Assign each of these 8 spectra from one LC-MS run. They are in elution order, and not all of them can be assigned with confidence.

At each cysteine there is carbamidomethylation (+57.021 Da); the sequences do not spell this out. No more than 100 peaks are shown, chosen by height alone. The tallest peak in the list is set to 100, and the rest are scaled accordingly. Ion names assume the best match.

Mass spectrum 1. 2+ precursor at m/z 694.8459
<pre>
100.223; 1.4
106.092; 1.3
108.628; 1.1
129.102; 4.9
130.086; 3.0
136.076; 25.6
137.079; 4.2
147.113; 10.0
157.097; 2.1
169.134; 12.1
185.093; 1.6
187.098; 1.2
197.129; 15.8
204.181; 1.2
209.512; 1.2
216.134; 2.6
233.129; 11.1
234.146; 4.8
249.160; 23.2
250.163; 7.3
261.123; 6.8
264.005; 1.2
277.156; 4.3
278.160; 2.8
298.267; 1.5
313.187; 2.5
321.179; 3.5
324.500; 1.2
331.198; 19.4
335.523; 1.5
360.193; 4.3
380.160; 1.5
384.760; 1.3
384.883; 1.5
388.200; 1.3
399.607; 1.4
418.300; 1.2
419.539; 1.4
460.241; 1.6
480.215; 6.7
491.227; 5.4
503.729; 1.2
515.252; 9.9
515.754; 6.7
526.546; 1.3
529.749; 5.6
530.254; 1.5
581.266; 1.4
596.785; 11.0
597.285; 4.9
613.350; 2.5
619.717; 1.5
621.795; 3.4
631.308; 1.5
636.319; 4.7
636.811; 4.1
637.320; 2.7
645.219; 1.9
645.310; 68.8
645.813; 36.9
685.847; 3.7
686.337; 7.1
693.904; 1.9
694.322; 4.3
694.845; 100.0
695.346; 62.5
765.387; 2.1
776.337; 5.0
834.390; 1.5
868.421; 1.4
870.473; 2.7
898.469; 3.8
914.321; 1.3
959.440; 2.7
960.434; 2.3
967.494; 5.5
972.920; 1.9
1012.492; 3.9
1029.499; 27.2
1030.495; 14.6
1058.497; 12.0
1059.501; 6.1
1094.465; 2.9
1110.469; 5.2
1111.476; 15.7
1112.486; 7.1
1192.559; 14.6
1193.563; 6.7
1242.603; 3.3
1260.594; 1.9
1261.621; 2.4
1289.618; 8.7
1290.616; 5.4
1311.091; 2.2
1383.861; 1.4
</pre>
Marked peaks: 147.113 [y(1)], 234.146 [y(2)], 331.198 [y(3)], 491.227 [y(4)], 776.337 [y(7)], 1029.499 [y(9)], 515.252 [y(9)²⁺], 1192.559 [y(10)], 596.785 [y(10)²⁺], 1289.618 [y(11)], 645.310 [y(11)²⁺], 197.129 [b(2)], 360.193 [b(3)], 613.350 [b(5)], 898.469 [b(8)], 1058.497 [b(9)], 529.749 [b(9)²⁺], 621.795 [b(11)²⁺], 129.102 [y(1)-H2O], 130.086 [y(1)-NH3], 216.134 [y(2)-H2O], 313.187 [y(3)-H2O], 380.160 [y(7)-NH3²⁺], 169.134 [a(2)], 1030.495 [a(9)], 685.847 [parent-H2O²⁺], 686.337 [parent-NH3²⁺], 694.845 [parent²⁺], 157.097 [int(PS-CO)], 185.093 [int(PS)], 233.129 [int(PY-CO)], 261.123 [int(PY)], 136.076 [Imm-Y], 137.079 [Imm-Y 13C], 515.754 [y(9)²⁺ 13C], 530.254 [b(9)²⁺ 13C], 597.285 [y(10)²⁺ 13C], 645.813 [y(11)²⁺ 13C], 695.346 [parent²⁺ 13C], 1059.501 [b(9) 13C], 1193.563 [y(10) 13C], 1290.616 [y(11) 13C]
Best candidate: VPYPRPGMCPSK
Assignment confidence: confident
Also possible: n/a
Modified residues: only the fixed ones | Chemical formula: C61H97N17O16S2 | Error: +2.3 ppm | Matched intensity: 78%

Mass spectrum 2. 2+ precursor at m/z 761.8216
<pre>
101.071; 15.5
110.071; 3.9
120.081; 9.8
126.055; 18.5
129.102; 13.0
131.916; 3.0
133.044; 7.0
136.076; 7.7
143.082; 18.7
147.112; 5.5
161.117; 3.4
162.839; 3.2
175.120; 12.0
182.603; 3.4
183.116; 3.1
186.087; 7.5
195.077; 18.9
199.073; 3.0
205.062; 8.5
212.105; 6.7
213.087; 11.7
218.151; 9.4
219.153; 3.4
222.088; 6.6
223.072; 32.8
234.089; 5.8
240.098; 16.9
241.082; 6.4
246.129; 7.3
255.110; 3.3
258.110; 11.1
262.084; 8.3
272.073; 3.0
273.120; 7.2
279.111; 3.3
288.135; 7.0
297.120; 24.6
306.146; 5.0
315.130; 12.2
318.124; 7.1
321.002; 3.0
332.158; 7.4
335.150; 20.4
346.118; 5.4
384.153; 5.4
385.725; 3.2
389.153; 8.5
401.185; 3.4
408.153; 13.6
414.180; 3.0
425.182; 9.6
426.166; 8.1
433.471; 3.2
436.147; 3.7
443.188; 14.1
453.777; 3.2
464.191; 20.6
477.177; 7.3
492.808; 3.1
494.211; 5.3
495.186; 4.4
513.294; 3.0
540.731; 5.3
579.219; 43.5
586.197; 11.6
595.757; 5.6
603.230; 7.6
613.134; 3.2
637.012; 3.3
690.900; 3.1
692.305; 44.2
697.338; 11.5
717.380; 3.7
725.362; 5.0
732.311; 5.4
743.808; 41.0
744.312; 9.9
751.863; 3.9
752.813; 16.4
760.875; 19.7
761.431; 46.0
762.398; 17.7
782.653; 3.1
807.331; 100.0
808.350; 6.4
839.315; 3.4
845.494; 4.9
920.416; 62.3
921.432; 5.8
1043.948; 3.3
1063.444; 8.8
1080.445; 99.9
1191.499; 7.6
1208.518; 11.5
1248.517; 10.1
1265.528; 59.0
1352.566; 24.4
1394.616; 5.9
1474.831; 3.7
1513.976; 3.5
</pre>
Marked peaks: 175.120 [y(1)], 335.150 [y(2)], 464.191 [y(3)], 579.219 [y(4)], 692.305 [y(5)], 807.331 [y(6)], 920.416 [y(7)], 1080.445 [y(8)], 540.731 [y(8)²⁺], 1208.518 [y(9)], 1265.528 [y(10)], 1352.566 [y(11)], 258.110 [b(2)], 315.130 [b(3)], 443.188 [b(4)], 603.230 [b(5)], 318.124 [y(2)-NH3], 595.757 [y(9)-H2O²⁺], 1248.517 [y(10)-NH3], 240.098 [b(2)-H2O], 241.082 [b(2)-NH3], 297.120 [b(3)-H2O], 425.182 [b(4)-H2O], 426.166 [b(4)-NH3], 586.197 [b(5)-NH3], 143.082 [a(1)], 752.813 [parent-H2O²⁺], 186.087 [int(GQ)], 255.110 [int(SGQ-H2O)], 273.120 [int(SGQ)], 346.118 [int(GQC)], 101.071 [Imm-Q], 133.044 [Imm-C(cam)]
Best candidate: [Acetyl]-QSGQCLDIDECR
Assignment confidence: probable
Also possible: n/a
Modified residues: acetylation on the N-terminus | Chemical formula: C58H95N19O25S2 | Error: +6.5 ppm | Matched intensity: 58%

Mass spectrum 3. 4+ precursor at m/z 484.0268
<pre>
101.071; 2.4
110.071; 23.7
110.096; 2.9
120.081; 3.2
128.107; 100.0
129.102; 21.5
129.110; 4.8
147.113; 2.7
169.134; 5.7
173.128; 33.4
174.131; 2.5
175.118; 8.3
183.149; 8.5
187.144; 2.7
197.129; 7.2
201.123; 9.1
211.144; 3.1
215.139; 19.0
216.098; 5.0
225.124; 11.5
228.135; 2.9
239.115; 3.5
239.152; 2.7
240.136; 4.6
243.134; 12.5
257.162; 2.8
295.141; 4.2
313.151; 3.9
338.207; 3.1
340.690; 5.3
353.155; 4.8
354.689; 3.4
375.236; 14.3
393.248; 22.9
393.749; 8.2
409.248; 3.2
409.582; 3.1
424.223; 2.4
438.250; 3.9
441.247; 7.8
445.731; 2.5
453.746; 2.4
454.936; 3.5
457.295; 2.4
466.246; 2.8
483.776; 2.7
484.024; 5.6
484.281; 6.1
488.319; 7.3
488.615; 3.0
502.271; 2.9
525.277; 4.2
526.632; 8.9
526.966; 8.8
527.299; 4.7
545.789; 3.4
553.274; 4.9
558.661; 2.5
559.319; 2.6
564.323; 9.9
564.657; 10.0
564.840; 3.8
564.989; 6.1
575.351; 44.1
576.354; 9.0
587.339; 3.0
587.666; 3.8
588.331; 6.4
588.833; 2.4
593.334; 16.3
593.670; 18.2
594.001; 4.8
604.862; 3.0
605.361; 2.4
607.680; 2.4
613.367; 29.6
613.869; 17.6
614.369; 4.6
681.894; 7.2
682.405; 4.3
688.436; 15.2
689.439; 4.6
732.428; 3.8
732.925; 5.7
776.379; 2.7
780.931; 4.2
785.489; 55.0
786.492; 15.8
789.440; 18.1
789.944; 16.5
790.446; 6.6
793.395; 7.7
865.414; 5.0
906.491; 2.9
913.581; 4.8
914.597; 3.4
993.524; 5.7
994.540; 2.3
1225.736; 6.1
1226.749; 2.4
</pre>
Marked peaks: 175.118 [y(1)], 375.236 [y(3)], 488.319 [y(4)], 575.351 [y(5)], 688.436 [y(6)], 785.489 [y(7)], 393.248 [y(7)²⁺], 913.581 [y(8)], 457.295 [y(8)²⁺], 564.840 [y(10)²⁺], 1225.736 [y(11)], 613.367 [y(11)²⁺], 409.248 [y(11)³⁺], 681.894 [y(12)²⁺], 454.936 [y(12)³⁺], 732.428 [y(13)²⁺], 488.615 [y(13)³⁺], 789.440 [y(14)²⁺], 526.632 [y(14)³⁺], 564.323 [y(15)³⁺], 593.334 [y(16)³⁺], 243.134 [b(2)], 354.689 [b(6)²⁺], 257.162 [y(2)-NH3], 604.862 [y(11)-NH3²⁺], 780.931 [y(14)-NH3²⁺], 225.124 [b(2)-H2O], 338.207 [b(3)-H2O], 128.107 [a(1)], 215.139 [a(2)], 484.024 [parent⁴⁺], 173.128 [int(SI-CO)], 183.149 [int(PL-CO)], 201.123 [int(SI)], 211.144 [int(PL)], 216.098 [int(NT)], 228.135 [int(IN)], 239.115 [int(TH)], 295.141 [int(PSQ-H2O)], 313.151 [int(PSQ)], 353.155 [int(NTH)], 441.247 [int(PSQK)], 101.071 [Imm-Q], 110.071 [Imm-H], 129.110 [a(1) 13C], 174.131 [int(SI-CO) 13C], 393.749 [y(7)²⁺ 13C], 409.582 [y(11)³⁺ 13C], 526.966 [y(14)³⁺ 13C], 527.299 [y(14)³⁺ 13C2], 564.657 [y(15)³⁺ 13C], 564.989 [y(15)³⁺ 13C2], 576.354 [y(5) 13C], 593.670 [y(16)³⁺ 13C], 594.001 [y(16)³⁺ 13C2], 605.361 [y(11)-NH3²⁺ 13C], 613.869 [y(11)²⁺ 13C], 614.369 [y(11)²⁺ 13C2], 689.439 [y(6) 13C], 732.925 [y(13)²⁺ 13C], 786.492 [y(7) 13C], 789.944 [y(14)²⁺ 13C], 790.446 [y(14)²⁺ 13C2], 1226.749 [y(11) 13C]
Best candidate: [Acetyl]-LSINTHPSQKPLSITVR
Assignment confidence: confident
Also possible: n/a
Modified residues: acetylation on the N-terminus | Chemical formula: C85H145N25O26 | Error: -0.6 ppm | Matched intensity: 82%

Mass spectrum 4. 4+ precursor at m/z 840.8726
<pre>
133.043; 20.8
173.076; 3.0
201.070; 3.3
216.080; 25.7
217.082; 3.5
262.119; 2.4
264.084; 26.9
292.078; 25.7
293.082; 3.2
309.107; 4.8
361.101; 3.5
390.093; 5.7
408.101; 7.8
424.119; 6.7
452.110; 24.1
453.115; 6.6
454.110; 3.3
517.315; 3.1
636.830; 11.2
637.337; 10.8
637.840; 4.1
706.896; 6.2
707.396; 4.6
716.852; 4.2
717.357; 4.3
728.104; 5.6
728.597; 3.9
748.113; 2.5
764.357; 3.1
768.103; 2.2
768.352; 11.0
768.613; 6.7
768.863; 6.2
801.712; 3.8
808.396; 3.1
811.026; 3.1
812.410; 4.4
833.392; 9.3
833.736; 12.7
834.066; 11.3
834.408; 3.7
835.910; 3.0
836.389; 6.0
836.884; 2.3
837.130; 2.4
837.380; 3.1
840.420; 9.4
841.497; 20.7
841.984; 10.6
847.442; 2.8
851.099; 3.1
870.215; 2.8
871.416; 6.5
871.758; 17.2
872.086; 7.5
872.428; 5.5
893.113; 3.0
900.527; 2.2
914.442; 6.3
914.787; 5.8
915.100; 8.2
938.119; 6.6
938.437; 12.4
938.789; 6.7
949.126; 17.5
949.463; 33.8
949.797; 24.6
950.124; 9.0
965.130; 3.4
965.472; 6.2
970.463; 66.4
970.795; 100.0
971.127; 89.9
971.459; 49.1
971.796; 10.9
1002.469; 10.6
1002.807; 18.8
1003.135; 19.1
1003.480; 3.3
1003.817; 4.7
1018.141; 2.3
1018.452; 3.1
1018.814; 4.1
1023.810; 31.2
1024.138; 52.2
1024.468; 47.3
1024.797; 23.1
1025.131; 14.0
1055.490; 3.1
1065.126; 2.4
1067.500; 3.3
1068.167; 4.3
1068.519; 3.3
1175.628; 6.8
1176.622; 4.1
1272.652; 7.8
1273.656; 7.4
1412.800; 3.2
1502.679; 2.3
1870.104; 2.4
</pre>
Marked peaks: 517.315 [y(5)], 833.392 [y(21)³⁺], 871.416 [y(22)³⁺], 914.442 [y(23)³⁺], 938.119 [y(24)³⁺], 970.463 [y(25)³⁺], 728.104 [y(25)⁴⁺], 1023.810 [y(26)³⁺], 1067.500 [y(27)³⁺], 292.078 [b(2)], 452.110 [b(3)], 835.910 [y(14)-NH3²⁺], 133.043 [a(1)], 264.084 [a(2)], 424.119 [a(3)], 836.389 [parent-H2O⁴⁺], 293.082 [b(2) 13C], 453.115 [b(3) 13C], 871.758 [y(22)³⁺ 13C], 872.086 [y(22)³⁺ 13C2], 970.795 [y(25)³⁺ 13C], 971.127 [y(25)³⁺ 13C2], 971.459 [y(25)³⁺ 13C3], 1024.138 [y(26)³⁺ 13C], 1024.468 [y(26)³⁺ 13C2], 1024.797 [y(26)³⁺ 13C3]
Best candidate: CMCPAENPGCRDQPFTILYRDM[Oxidation]DVVSGR
Assignment confidence: probable
Also possible: n/a
Modified residues: oxidation on M22 | Chemical formula: C138H218N42O46S5 | Error: -0.0 ppm | Matched intensity: 55%

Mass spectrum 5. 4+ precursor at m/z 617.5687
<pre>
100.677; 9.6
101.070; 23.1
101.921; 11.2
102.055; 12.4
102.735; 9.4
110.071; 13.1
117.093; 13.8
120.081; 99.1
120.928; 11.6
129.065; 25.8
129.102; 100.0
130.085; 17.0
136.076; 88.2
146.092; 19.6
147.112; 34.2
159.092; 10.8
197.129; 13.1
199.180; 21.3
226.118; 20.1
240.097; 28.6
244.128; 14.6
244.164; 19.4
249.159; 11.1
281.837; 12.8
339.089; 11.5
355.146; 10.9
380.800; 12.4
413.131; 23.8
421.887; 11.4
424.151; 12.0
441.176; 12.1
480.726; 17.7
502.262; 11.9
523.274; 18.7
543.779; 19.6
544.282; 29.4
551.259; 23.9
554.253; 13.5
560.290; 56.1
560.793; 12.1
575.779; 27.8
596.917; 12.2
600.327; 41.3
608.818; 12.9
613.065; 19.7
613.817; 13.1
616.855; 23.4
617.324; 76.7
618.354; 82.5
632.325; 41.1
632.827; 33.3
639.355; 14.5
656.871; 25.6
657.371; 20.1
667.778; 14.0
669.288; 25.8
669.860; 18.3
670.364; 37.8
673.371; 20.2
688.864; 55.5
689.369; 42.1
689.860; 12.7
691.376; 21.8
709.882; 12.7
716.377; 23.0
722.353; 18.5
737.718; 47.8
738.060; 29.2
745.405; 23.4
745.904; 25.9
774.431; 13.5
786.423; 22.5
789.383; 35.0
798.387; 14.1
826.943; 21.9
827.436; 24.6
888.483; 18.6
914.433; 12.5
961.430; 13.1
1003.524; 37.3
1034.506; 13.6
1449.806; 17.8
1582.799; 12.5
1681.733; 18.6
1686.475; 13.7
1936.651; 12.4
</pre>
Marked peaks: 147.112 [y(1)], 789.383 [y(6)], 1003.524 [y(8)], 502.262 [y(8)²⁺], 575.779 [y(9)²⁺], 632.325 [y(10)²⁺], 421.887 [y(10)³⁺], 688.864 [y(11)²⁺], 745.405 [y(12)²⁺], 826.943 [y(13)²⁺], 670.364 [y(16)³⁺], 737.718 [y(18)³⁺], 129.102 [y(1)-H2O], 130.085 [y(1)-NH3], 543.779 [y(9)-CH4SO²⁺], 600.327 [y(10)-CH4SO²⁺], 240.097 [b(2)-NH3], 441.176 [b(4)-H2O], 554.253 [b(5)-H2O], 669.288 [b(6)-H2O], 961.430 [b(8)-NH3], 480.726 [b(8)-H2O²⁺], 101.070 [a(1)], 613.065 [parent-H2O⁴⁺], 102.055 [Imm-E], 136.076 [Imm-Y], 632.827 [y(10)²⁺ 13C], 689.369 [y(11)²⁺ 13C], 745.904 [y(12)²⁺ 13C]
Best candidate: QQSDLDKYIILM[Oxidation]TLQDRNEK
Assignment confidence: confident
Also possible: n/a
Modified residues: oxidation on M12 | Chemical formula: C105H175N29O37S | Error: +1.3 ppm | Matched intensity: 44%

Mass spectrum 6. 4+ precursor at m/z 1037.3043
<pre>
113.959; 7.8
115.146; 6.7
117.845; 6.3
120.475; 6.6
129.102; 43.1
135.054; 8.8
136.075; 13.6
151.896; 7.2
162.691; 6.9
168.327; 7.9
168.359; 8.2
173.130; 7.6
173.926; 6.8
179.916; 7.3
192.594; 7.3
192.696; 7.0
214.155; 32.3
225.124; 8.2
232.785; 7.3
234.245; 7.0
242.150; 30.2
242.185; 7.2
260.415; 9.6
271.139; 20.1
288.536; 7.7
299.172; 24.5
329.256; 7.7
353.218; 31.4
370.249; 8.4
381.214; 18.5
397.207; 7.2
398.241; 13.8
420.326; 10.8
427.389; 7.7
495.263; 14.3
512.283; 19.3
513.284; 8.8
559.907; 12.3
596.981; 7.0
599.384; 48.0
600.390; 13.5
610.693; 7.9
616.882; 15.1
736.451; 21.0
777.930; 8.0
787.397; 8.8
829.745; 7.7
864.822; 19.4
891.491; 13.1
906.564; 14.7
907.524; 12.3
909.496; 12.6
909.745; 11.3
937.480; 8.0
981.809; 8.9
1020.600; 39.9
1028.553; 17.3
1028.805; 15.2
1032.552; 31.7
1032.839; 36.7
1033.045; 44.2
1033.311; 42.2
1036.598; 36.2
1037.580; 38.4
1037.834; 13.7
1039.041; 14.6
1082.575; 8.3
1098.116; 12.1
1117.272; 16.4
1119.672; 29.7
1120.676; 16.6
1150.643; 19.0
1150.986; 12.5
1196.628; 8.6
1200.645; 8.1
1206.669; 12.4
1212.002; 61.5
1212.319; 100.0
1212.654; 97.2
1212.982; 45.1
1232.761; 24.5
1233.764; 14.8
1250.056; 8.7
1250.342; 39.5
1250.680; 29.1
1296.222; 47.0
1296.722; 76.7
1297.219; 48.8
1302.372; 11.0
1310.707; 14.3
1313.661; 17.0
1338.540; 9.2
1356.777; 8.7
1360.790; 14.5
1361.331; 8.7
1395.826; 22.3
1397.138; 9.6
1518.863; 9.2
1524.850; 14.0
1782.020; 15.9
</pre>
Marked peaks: 599.384 [y(5)], 736.451 [y(6)], 906.564 [y(8)], 1020.600 [y(9)], 1119.672 [y(10)], 1232.761 [y(11)], 616.882 [y(11)²⁺], 1395.826 [y(12)], 1782.020 [y(16)], 891.491 [y(16)²⁺], 1098.116 [y(21)²⁺], 1296.222 [y(25)²⁺], 1117.272 [y(32)³⁺], 1212.319 [y(35)³⁺], 1250.342 [y(36)³⁺], 1302.372 [y(38)³⁺], 242.150 [b(2)], 299.172 [b(3)], 398.241 [b(4)], 512.283 [b(5)], 225.124 [b(2)-NH3], 381.214 [b(4)-NH3], 495.263 [b(5)-NH3], 937.480 [b(10)-H2O], 214.155 [a(2)], 370.249 [a(4)], 1033.045 [parent-NH3⁴⁺], 136.075 [Imm-Y], 513.284 [b(5) 13C], 600.390 [y(5) 13C], 1120.676 [y(10) 13C], 1212.654 [y(35)³⁺ 13C], 1212.982 [y(35)³⁺ 13C2], 1233.764 [y(11) 13C], 1250.680 [y(36)³⁺ 13C], 1296.722 [y(25)²⁺ 13C], 1297.219 [y(25)²⁺ 13C2]
Best candidate: QLGVNPSTTGTQ[Deamidated]ELKPGLEGSLGVGDTLYLVNGLHPLTLR
Assignment confidence: possible
Also possible: QLGVNPSTTGTQELKPGLEGSLGVGDTLYLVNGLHPLTLR via the M+1 peak (unlikely)

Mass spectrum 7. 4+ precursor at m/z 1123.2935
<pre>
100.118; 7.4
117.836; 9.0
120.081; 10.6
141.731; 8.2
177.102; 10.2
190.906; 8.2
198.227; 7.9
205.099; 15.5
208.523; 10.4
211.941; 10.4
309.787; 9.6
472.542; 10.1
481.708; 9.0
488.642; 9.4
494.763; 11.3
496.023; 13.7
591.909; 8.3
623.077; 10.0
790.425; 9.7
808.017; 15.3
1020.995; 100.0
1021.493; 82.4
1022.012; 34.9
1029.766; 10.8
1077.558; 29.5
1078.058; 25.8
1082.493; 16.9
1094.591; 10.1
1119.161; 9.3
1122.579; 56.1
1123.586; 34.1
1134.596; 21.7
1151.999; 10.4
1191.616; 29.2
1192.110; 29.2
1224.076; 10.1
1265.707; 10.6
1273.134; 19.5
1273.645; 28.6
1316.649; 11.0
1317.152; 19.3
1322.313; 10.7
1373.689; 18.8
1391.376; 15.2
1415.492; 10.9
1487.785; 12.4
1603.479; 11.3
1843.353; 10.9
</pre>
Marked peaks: 790.425 [y(8)], 1082.493 [y(10)], 1373.689 [y(12)], 1020.995 [y(18)²⁺], 1077.558 [y(19)²⁺], 1191.616 [y(21)²⁺], 1273.134 [y(22)²⁺], 1316.649 [y(23)²⁺], 205.099 [b(2)], 177.102 [a(2)], 120.081 [Imm-F], 1021.493 [y(18)²⁺ 13C], 1078.058 [y(19)²⁺ 13C], 1192.110 [y(21)²⁺ 13C], 1273.645 [y(22)²⁺ 13C], 1317.152 [y(23)²⁺ 13C]
Best candidate: GFDPSSPVLHELTFQAMSYDLLPIENDVYKYETSGIGEAR via the M+1 peak
Assignment confidence: possible
Also possible: n/a

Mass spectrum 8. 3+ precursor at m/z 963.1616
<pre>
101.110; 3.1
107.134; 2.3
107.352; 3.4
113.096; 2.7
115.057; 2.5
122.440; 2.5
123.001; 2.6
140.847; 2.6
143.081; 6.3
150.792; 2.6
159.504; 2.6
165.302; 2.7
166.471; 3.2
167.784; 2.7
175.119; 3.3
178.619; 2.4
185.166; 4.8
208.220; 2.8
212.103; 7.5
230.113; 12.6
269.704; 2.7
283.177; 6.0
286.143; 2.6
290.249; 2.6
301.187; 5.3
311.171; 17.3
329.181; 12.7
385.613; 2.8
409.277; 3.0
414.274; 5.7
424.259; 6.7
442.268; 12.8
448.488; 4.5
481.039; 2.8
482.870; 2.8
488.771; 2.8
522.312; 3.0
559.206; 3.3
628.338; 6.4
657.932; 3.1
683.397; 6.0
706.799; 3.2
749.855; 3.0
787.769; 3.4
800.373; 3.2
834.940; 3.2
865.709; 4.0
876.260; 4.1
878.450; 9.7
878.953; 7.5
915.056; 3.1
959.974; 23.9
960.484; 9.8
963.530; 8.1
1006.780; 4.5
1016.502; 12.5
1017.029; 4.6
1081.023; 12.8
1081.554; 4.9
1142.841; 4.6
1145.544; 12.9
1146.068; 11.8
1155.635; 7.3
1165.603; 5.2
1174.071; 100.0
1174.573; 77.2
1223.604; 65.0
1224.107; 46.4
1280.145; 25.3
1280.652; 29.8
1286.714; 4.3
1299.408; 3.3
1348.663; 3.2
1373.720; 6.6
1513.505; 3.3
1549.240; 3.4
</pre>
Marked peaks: 175.119 [y(1)], 683.397 [y(5)], 628.338 [y(10)²⁺], 834.940 [y(15)²⁺], 878.450 [y(16)²⁺], 959.974 [y(17)²⁺], 1016.502 [y(18)²⁺], 1081.023 [y(19)²⁺], 1145.544 [y(20)²⁺], 1174.071 [y(21)²⁺], 1223.604 [y(22)²⁺], 1280.145 [y(23)²⁺], 143.081 [b(2)], 230.113 [b(3)], 329.181 [b(4)], 442.268 [b(5)], 212.103 [b(3)-H2O], 311.171 [b(4)-H2O], 424.259 [b(5)-H2O], 1348.663 [b(26)-NH3²⁺], 301.187 [a(4)], 414.274 [a(5)], 878.953 [y(16)²⁺ 13C], 960.484 [y(17)²⁺ 13C], 1174.573 [y(21)²⁺ 13C], 1224.107 [y(22)²⁺ 13C], 1280.652 [y(23)²⁺ 13C]
Best candidate: AASVLVGEELYSGVAADLMGRDFTIFR
Assignment confidence: confident
Also possible: n/a
Modified residues: none | Chemical formula: C129H203N33O40S | Error: +1.5 ppm | Matched intensity: 75%

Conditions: The sample under study is from Homo sapiens. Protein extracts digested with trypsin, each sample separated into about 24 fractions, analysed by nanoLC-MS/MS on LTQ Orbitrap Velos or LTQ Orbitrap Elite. Protease: trypsin. How were the ions fragmented? By HCD.